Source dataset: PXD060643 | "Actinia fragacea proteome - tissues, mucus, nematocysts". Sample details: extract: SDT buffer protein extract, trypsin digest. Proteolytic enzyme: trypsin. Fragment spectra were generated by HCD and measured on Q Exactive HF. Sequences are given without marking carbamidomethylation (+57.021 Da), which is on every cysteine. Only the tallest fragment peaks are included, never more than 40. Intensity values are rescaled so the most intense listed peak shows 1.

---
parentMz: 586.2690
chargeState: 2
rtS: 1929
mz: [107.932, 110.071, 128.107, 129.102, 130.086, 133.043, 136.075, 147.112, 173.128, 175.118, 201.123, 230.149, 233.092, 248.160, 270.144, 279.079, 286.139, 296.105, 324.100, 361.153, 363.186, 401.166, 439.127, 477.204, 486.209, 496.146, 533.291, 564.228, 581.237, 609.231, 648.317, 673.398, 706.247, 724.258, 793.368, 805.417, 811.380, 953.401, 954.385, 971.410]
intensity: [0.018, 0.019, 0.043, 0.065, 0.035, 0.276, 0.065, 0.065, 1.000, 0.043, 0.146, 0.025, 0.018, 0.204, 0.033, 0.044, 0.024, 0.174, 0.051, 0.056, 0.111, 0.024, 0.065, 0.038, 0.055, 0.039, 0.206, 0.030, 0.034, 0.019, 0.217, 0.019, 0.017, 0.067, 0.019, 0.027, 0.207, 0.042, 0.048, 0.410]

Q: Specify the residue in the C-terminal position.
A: Lysine, K.

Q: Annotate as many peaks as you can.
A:
- y1 +K, 147.112
- y2 +T, 248.160
- y3 +D, 363.186
- y5 +GL, 533.291
- y6 +D, 648.317
- y7 +Y, 811.380
- y8 +C, 971.410
- y8(2+), 486.209
- b2 +SI, 201.123
- b3 +C, 361.153
- y1-H2O, 129.102
- y1-NH3, 130.086
- y2-H2O, 230.149
- y7-H2O, 793.368
- y8-H2O, 953.401
- y8-NH3, 954.385
- y8-H2O(2+), 477.204
- a2, 173.128
- internal-DGL, 286.139
- internal-CY-CO, 296.105
- internal-CY, 324.100
- internal-DGLD, 401.166
- internal-CYD, 439.127
- internal-CYDG, 496.146
- immonium C(cam), 133.043
- immonium Y, 136.075

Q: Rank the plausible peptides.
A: SICYDGLDTK
Confidence: near certain
Lower-ranked matches: none

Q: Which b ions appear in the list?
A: b2 and b3.